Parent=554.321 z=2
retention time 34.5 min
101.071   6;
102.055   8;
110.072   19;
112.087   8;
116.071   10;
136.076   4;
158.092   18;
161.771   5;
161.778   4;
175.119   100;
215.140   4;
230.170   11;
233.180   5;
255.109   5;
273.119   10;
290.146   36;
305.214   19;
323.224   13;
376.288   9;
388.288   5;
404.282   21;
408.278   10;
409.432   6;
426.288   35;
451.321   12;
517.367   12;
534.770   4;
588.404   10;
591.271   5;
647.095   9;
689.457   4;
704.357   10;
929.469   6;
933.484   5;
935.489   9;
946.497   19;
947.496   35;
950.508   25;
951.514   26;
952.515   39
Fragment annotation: y1 (175.119) | y2 (290.146) | b1 (404.282) | whole tag (305.214) | y1-17 (158.092) | b2 (517.367) | y6 (704.357) | b3 (588.404) | y2-17 (273.119) | a1 (376.288) | imm(E) (102.055) | imm(R-17) (112.087) | y5 (591.271) | b4 (689.457)
Likeliest peptide: [TMTpro]-VLATEDR, probability 99%
PTMs: a TMTpro tag on the N-terminus; Bond coverage: 6 of 6; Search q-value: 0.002; Protein match: Ras-related protein Rab-9A (RAB9A, P51151); Location: 172-178; Species: Homo sapiens; Neutral mass: 1106.627 Da

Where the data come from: Organism(s): Homo sapiens. The sample: strain: PC3; fraction: 5. Digestion protease: trypsin. Precursors were fragmented using HCD; instrument: Q Exactive.